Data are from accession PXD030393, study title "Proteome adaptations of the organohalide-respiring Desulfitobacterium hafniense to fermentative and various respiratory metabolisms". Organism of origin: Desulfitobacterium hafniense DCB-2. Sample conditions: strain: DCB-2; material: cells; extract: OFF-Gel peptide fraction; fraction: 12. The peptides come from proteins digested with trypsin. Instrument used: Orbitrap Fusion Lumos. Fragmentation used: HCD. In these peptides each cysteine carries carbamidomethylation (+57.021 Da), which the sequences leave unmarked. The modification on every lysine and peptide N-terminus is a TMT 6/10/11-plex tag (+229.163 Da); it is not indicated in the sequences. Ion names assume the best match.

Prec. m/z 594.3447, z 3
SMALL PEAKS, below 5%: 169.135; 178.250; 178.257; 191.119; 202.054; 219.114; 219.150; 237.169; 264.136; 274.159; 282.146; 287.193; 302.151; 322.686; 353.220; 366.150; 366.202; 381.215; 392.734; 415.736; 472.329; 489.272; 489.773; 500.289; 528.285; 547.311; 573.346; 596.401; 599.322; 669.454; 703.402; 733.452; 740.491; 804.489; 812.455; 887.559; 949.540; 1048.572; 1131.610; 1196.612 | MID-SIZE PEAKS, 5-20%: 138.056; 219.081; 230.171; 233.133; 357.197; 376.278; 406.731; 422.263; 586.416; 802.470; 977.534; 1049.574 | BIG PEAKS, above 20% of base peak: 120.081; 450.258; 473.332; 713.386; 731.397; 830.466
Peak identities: 376.278 [y1], 473.332 [y2], 237.169 [y2^2], 586.416 [y3], 733.452 [y4], 804.489 [y5], 287.193 [b1], 450.258 [b2], 547.311 [b3], 731.397 [b5], 830.466 [b6], 977.534 [b7], 1048.572 [b8], 669.454 [y4-CH4SO], 740.491 [y5-CH4SO], 887.559 [y6-CH4SO], 713.386 [b5-H2O], 812.455 [b6-H2O], 1131.610 [b9-CH4SO], 422.263 [a2], 703.402 [a5], 802.470 [a6], 949.540 [a7], 191.119 [FA-CO internal], 219.081 [AM[Oxidation] internal], 219.114 [FA internal], 264.136 [PPS-H2O internal], 282.146 [PPS internal], 366.150 [FAM[Oxidation] internal], 381.215 [PPSV internal], 528.285 [PPSVF internal], 599.322 [PPSVFA internal], 120.081 [F immonium], 230.171 [tag ion], 1049.574 [b8 M+1]
Suggested sequence: GYPPSVFAM[Oxidation]LPK (0.99)
Chemical formula: C79[13C]8H135N15[15N]2O20S; Precursor error: +6.9 ppm; Bond coverage: 10 of 11; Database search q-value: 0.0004; Protein match: Peptidase C14, ICE, catalytic subunit p20, active site (Dhaf_4147, B8FTR3); Residues: 277-288; Species: Desulfitobacterium hafniense; Stretches of unproven order: P4-S5